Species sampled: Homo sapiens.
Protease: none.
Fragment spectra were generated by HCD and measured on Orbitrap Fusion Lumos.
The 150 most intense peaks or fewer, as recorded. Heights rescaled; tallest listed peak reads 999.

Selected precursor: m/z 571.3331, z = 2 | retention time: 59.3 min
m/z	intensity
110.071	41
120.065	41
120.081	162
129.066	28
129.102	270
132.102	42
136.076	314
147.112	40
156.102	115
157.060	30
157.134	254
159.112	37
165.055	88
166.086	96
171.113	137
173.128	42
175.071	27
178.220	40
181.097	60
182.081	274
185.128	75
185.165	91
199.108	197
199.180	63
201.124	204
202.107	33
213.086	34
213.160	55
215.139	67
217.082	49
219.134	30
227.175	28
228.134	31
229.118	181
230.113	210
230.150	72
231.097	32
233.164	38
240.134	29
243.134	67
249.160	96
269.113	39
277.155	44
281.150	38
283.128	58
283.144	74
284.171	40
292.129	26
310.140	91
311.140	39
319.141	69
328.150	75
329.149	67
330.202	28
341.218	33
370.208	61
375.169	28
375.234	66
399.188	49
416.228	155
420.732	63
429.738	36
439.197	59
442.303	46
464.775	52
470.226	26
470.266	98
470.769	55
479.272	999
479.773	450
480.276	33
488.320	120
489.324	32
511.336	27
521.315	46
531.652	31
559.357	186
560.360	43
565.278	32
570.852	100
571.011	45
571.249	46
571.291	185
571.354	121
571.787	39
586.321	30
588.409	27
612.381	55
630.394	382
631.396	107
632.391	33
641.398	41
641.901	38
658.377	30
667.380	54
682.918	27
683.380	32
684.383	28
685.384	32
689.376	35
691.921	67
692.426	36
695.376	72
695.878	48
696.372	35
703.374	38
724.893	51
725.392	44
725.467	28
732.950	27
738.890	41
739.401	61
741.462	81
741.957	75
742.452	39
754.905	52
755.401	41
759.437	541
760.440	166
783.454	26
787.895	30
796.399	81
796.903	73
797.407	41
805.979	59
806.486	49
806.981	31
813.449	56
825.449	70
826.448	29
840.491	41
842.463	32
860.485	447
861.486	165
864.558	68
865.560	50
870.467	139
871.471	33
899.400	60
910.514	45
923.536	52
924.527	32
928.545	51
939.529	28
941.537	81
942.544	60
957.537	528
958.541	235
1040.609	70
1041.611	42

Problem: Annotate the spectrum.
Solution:
ion	m/z
y2	219.134
y3	375.234
y4	488.320
y5	559.357
y6	630.394
y7	759.437
y8	860.485
y9	957.537
y9²⁺	479.272
b2	185.128
b9	923.536
y2-H2O	201.124
y6-H2O	612.381
y9-H2O	939.529
y9-H2O²⁺	470.266
a2	157.134
int PT-CO	171.113
int PT-H2O	181.097
int PT	199.108
int TE-H2O	213.086
int TE	231.097
int PTE-H2O	310.140
int PTE	328.150
int PTEA	399.188
int PTEAA	470.226
int PTE-H2O M+1	311.140
y9-H2O²⁺ M+1	470.769
y9²⁺ M+1	479.773
y9²⁺ M+2	480.276
y4 M+1	489.324
y5 M+1	560.360
y6 M+1	631.396
y7 M+1	760.440
y8 M+1	861.486
y9 M+1	958.541

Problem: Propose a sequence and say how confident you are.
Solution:
1) ALPTEAALRTV - confident

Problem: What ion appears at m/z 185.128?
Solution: m/z 185.128 is labelled b2, which refers to the first 2 residues (AL), charge 1+.

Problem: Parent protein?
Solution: N-acetylmuramoyl-L-alanine amidase (PGLYRP2, Q96PD5), residues 489 to 499.

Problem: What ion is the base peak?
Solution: Identity of m/z 479.272: y9²⁺ - the last 9 residues (PTEAALRTV), charge 2+.

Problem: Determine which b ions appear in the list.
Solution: b2 and b9.